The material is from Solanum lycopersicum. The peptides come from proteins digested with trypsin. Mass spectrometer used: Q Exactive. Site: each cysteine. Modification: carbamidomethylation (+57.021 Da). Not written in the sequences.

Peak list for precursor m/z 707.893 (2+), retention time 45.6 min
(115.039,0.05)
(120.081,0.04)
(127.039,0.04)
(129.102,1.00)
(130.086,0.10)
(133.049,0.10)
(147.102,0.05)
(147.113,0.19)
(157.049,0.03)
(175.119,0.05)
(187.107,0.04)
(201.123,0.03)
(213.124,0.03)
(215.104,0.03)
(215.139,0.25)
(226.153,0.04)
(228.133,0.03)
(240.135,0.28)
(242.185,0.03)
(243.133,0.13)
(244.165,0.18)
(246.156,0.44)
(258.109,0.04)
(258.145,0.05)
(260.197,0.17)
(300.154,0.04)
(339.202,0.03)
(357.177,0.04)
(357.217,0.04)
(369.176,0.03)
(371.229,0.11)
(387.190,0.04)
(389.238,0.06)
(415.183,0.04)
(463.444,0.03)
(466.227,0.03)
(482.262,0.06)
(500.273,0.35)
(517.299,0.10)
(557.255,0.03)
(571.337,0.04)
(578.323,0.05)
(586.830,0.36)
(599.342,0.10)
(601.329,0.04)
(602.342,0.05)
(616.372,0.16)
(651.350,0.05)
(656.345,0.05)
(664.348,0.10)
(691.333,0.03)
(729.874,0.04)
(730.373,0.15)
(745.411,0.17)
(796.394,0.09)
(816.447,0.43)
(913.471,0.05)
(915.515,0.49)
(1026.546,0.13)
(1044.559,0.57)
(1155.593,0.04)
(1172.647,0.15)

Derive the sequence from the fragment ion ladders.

Precursor at m/z 707.893 and 2+, hence neutral mass 1413.771 Da.

y ladder from the C-terminus, baseline water + proton = 19.018:
y1 147.113: +128.095 = K
y2 260.197: +113.084 = L/I
y3 389.238: +129.041 = E
y4 517.299: +128.061 = Q
y5 616.372: +99.073 = V
y6 745.411: +129.039 = E
y7 816.447: +71.036 = A
y8 915.515: +99.068 = V
y9 1044.559: +129.044 = E
y10 1172.647: +128.088 = K
Remainder from the last y ion to MH+: 242.13 = a gap, perhaps E + L/I, or K + N

Here is the b series, read from the N-terminus and starting from a proton (1.007):
b2 243.133: +242.126 = a gap, perhaps E + L/I, or K + N
b3 371.229: +128.096 = K
b4 500.273: +129.044 = E
b5 599.342: +99.069 = V
b? 1026.546: +427.204 = residues not identified by this step
b? 1155.593: +129.047 = E
Difference between MH+ less water and the last b ion: 241.18 = a gap, perhaps K + L/I

Result: <242.126>KEVAEVQELK, incomplete where a mass is shown. Read L as L or I.

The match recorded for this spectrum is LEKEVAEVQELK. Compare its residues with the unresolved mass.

242.126: LE, 242.127 by calculation
Total: 1413.772 Da calculated, 1413.771 Da from the precursor.

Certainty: 99%
Identified fragments: y1 147.113; y2 260.197; y3 389.238; y4 517.299; y5 616.372; y6 745.411; y7 816.447; y8 915.515; y9 1044.559; y10 1172.647; y10++ 586.830; y11++ 651.350; b2 243.133; b3 371.229; b4 500.273; b5 599.342; b9 1026.546; b10 1155.593; y1-H2O 129.102; y1-NH3 130.086; y2-H2O 242.185; y10-NH3++ 578.323; b4-H2O 482.262; a2 215.139; int. VQ 228.133; int. EK-H2O 240.135; int. QE 258.109; int. EK 258.145; int. EVA 300.154; int. EVQ 357.177; int. EKE-H2O 369.176; int. EKE 387.190